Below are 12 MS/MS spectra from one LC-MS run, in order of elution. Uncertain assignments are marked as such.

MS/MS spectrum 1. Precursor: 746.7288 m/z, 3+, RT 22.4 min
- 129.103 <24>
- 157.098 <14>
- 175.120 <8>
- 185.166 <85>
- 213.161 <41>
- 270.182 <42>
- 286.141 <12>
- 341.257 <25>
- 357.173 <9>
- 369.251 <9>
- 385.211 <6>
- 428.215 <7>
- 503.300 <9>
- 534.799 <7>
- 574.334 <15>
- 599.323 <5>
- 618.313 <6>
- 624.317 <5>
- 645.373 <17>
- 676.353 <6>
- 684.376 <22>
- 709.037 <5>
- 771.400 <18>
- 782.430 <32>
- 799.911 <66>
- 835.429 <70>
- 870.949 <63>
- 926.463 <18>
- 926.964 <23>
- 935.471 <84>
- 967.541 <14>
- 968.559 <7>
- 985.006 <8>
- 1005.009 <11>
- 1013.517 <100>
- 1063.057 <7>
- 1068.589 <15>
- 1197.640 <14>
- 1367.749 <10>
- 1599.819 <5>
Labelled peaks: none
Likeliest peptide: no confident match

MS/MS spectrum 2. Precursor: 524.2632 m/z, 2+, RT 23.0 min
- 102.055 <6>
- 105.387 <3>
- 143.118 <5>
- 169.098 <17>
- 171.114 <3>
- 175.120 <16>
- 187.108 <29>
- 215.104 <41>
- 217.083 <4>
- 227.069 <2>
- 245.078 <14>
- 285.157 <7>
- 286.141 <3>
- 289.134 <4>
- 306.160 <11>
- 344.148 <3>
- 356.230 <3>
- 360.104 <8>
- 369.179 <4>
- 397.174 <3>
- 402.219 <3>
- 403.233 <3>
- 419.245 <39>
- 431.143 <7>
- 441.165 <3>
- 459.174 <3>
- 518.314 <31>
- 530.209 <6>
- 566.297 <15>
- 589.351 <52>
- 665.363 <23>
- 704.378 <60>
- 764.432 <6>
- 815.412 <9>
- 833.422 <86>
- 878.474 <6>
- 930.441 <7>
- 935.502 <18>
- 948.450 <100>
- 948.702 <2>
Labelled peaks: none
Likeliest peptide: not identified

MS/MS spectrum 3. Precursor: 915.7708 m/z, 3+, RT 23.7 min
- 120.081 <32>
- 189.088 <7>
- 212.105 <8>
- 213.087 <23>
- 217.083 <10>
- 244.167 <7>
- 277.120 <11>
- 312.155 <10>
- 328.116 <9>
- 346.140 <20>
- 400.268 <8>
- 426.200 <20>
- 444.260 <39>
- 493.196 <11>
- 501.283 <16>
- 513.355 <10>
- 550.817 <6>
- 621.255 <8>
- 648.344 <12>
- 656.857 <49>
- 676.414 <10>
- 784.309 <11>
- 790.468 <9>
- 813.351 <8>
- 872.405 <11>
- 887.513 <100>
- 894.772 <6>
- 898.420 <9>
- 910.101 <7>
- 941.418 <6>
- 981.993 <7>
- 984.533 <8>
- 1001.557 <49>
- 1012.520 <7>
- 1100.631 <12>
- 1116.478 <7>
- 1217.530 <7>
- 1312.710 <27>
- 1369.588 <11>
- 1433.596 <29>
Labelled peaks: 244.167 y2 +PK, 400.268 y3 +R, 513.355 y4 +I, 676.414 y5 +Y, 790.468 y6 +N, 887.513 y7 +P, 444.260 y7++, 1001.557 y8 +N, 501.283 y8++, 1100.631 y9 +V, 550.817 y9++, 1312.710 y11 +PD, 656.857 y11++, 217.083 b2 +DT, 493.196 b4 +FE, 621.255 b5 +Q, 1116.478 b9, 1217.530 b10 +T, 1433.596 b12 +TD, 984.533 y8-NH3, 648.344 y11-NH3++, 346.140 b3-H2O, 189.088 a2, 910.101 parent-NH3+++, 212.105 int(NP), 213.087 int(DP), 277.120 int(FE), 312.155 int(PDV), 328.116 int(DPD), 426.200 int(PDVN), 120.081 imm(F)
Likeliest peptide: DTFEQYKGM[Oxidation]TTDPDVNPNYIRPK
Confidence: 99%
Bond coverage: 14 of 22
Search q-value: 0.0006

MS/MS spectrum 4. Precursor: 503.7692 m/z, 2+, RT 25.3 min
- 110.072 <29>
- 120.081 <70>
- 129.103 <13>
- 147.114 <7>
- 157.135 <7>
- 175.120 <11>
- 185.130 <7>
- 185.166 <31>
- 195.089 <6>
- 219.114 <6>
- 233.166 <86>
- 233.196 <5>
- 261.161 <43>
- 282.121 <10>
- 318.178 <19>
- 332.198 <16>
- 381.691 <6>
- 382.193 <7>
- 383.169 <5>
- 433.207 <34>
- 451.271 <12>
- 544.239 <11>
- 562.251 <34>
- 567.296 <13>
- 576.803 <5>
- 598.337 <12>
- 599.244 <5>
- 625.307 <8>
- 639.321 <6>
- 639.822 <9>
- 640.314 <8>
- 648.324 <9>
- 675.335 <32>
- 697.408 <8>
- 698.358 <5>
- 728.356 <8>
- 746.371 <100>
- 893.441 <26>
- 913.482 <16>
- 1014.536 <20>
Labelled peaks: 147.114 y1 +K, 318.178 y3 +GN, 433.207 y4 +N[Deamidated], 562.251 y5 +E, 675.335 y6 +L, 893.441 y8 +FA, 261.161 b2 +LF, 332.198 b3 +A, 746.371 b7, 129.103 y1-H2O, 544.239 y5-H2O, 233.166 a2, 157.135 int(AL-CO), 185.130 int(AL), 219.114 int(FA), 120.081 imm(F)
Likeliest peptide: LFALEN[Deamidated]GNK
Confidence: 55%
Close rivals: LFALENGN[Deamidated]K, probability 35%
The fragments leave the site open.

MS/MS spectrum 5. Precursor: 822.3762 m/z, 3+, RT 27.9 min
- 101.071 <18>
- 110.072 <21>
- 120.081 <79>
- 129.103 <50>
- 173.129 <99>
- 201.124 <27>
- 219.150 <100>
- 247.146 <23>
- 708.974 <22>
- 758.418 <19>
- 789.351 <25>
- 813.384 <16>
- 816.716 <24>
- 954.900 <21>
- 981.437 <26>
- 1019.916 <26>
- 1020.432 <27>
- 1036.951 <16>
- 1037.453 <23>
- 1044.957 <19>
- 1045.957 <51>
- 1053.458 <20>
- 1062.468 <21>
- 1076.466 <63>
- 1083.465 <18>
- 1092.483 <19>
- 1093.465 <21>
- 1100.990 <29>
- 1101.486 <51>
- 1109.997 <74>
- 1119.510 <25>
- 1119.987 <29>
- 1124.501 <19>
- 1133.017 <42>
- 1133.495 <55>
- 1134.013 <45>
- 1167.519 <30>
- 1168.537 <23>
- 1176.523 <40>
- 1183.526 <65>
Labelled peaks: none
Likeliest peptide: unknown

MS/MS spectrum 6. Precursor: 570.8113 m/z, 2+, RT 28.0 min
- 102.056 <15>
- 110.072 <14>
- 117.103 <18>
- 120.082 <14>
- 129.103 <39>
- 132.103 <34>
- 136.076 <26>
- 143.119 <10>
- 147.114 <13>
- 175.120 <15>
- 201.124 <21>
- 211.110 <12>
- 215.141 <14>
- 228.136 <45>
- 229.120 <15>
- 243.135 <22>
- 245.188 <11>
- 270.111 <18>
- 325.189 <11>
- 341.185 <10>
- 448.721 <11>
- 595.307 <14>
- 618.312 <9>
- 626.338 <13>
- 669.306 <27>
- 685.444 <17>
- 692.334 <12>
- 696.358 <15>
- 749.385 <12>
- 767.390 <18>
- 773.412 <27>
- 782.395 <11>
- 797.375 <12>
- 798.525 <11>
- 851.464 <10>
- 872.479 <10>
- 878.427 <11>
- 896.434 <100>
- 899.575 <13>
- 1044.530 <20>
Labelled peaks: 132.103 y1 +L, 245.188 y2 +I, 228.136 b2 +VQ, 595.307 b5 +VMH, 696.358 b6 +T, 767.390 b7 +A, 896.434 b8 +E, 448.721 b8++, 211.110 b2-NH3, 749.385 b7-H2O, 878.427 b8-H2O, 102.056 imm(E), 110.072 imm(H)
Likeliest peptide: VQVMHTAEIL
Confidence: 99%
Bond coverage: 6 of 9
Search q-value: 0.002

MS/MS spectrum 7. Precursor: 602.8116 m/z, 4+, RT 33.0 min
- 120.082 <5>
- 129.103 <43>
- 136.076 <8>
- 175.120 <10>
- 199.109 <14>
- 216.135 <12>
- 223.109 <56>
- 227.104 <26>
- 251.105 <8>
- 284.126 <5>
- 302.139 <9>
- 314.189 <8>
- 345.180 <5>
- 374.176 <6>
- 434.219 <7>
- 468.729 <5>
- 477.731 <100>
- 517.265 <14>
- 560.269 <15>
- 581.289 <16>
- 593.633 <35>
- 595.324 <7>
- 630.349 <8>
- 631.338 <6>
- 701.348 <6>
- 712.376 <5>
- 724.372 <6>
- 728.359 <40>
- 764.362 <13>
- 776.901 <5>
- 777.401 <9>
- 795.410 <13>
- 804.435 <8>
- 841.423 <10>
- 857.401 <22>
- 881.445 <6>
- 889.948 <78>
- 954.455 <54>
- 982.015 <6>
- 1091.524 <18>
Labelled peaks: 175.120 y1 +R, 434.219 y3 +MQ, 581.289 y4 +F, 728.359 y5 +F, 857.401 y6 +E, 954.455 y7 +P, 477.731 y7++, 517.265 b14+++, 468.729 y7-H2O++, 120.082 imm(F)
Likeliest peptide: GSAVHPRVWDLSFPEFFMQR isolated at M+2
Confidence: 90%
Bond coverage: 6 of 19

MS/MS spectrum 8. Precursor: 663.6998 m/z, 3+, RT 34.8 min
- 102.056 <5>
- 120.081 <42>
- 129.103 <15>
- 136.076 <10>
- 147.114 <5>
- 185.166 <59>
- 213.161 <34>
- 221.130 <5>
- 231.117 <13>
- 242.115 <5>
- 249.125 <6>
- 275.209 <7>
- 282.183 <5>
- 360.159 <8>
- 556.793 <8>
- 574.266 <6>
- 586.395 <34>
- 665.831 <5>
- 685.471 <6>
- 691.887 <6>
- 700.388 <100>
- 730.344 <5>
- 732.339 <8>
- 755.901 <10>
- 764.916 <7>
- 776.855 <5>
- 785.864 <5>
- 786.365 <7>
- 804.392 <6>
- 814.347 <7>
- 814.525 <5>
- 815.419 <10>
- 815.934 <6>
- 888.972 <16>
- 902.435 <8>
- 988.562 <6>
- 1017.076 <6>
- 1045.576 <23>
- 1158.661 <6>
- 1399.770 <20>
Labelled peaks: 147.114 y1 +K, 275.209 y2 +K, 586.395 y5 +PTL, 685.471 y6 +V, 988.562 y8 +C[Propionamide]E, 1045.576 y9 +G, 1158.661 y10 +L, 1399.770 y13 +PGS, 700.388 y13++, 764.916 y14++ +E, 888.972 y16++ +FT, 213.161 b2 +VL, 129.103 y1-H2O, 755.901 y14-H2O++, 185.166 a2, 221.130 int(FT-CO), 242.115 int(PGS), 249.125 int(FT), 102.056 imm(E), 120.081 imm(F)
Likeliest peptide: VLFTEPGSLGC[Propionamide]EVPTLKK
Confidence: 99%
Bond coverage: 10 of 17
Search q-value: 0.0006

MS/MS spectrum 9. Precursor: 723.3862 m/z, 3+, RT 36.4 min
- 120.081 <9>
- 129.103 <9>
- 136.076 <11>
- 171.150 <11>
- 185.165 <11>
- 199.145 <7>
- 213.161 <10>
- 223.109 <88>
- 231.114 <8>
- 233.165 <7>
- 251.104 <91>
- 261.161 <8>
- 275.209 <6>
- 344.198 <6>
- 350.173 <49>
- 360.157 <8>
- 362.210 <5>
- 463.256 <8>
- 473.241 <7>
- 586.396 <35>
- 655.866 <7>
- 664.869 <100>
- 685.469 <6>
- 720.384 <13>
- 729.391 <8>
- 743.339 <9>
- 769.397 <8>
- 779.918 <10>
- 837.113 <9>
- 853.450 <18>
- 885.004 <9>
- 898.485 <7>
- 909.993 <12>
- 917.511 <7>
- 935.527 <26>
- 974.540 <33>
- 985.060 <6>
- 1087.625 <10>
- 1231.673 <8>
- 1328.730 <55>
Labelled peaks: 275.209 y2 +KK, 586.396 y5 +PTL, 685.469 y6 +V, 917.511 y8 +CE, 974.540 y9 +G, 1087.625 y10 +L, 1231.673 y12 +GS, 1328.730 y13 +P, 664.869 y13++, 729.391 y14++ +E, 779.918 y15++ +T, 853.450 y16++ +F, 909.993 y17++ +L, 251.104 b2 +SY, 350.173 b3 +V, 463.256 b4 +L, 129.103 y1-H2O, 655.866 y13-H2O++, 720.384 y14-H2O++, 223.109 a2, 185.165 int(VL-CO), 213.161 int(VL), 233.165 int(LF-CO), 261.161 int(LF), 344.198 int(LFT-H2O), 362.210 int(LFT), 120.081 imm(F), 136.076 imm(Y)
Likeliest peptide: SYVLFTEPGSLGCEVPTLKK
Confidence: 99%
Bond coverage: 13 of 19

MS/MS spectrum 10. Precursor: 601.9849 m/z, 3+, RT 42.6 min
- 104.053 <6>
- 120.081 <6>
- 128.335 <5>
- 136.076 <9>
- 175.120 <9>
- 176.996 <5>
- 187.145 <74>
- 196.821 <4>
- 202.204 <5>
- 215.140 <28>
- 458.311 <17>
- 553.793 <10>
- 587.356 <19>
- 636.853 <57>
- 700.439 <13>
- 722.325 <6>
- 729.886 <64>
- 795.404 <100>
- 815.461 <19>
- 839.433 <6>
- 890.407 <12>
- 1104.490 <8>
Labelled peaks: 175.120 y1 +R, 458.311 y4 +ALV, 587.356 y5 +E, 700.439 y6 +L, 815.461 y7 +D, 729.886 y14++, 795.404 y15++ +M, 215.140 b2 +TL, 722.325 b7, 890.407 b9 +PA, 187.145 a2, 104.053 imm(M)
Likeliest peptide: TLMGEPAPAVDLEALVR plus a sodium ion in place of a proton (+21.982 Da), site not determined
Confidence: 90%

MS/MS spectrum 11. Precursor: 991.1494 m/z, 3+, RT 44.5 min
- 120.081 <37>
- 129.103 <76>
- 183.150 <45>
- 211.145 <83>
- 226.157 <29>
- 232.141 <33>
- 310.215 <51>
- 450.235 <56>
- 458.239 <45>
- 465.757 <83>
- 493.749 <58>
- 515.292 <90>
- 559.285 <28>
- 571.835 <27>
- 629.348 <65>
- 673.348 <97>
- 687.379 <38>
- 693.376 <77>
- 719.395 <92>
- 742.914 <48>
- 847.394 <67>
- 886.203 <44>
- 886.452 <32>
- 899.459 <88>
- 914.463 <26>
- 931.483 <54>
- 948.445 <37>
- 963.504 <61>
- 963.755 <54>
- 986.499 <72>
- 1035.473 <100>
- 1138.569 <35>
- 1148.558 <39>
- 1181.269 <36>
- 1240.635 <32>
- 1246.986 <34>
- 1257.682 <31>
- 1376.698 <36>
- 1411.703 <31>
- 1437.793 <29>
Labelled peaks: 673.348 y5, 847.394 y6 +C[Propionamide], 948.445 y7 +T, 1035.473 y8 +S, 1148.558 y9 +L, 886.452 b8, 120.081 imm(F)
Likeliest peptide: KALENQMAGN[Deamidated]GFSFVEVLSTC[Propionamide]PTNWR
Confidence: 40%
Close rivals: KALENQMAGNGFSFVEVLSTC[Propionamide]PTNWR isolated at M+1, probability 20%
A deamidated peptide is hard to tell from a heavier isotope of the unmodified one.

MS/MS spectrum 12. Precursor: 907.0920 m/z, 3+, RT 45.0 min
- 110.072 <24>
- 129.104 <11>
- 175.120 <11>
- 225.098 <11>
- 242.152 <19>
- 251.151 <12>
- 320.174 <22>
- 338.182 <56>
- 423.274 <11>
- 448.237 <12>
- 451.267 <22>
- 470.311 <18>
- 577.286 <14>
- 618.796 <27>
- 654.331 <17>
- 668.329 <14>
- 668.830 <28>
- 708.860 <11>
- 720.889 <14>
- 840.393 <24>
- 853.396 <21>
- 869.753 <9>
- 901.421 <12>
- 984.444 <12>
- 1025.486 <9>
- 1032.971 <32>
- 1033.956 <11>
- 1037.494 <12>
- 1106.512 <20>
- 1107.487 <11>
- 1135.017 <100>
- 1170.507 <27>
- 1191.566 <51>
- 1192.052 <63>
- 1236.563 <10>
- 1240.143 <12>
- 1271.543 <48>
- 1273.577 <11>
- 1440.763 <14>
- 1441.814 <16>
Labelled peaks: none
Likeliest peptide: no confident match

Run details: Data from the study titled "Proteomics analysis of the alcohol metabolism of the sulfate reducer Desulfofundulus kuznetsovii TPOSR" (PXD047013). Sample origin: Desulfofundulus sp. TPOSR. The study asks which enzymes a newly isolated thermophilic sulfate reducer uses to oxidise methanol, since its methyl transferase operon is incomplete. Cells were grown with sulfate and methanol, ethanol or lactate as electron donor, in medium with or without cobalt and vitamin B12, and whole-cell proteomes were compared by label-free quantification. Cleavage enzyme: trypsin. For these measurements the instrument was Orbitrap Exploris 480 and fragmentation was done by HCD.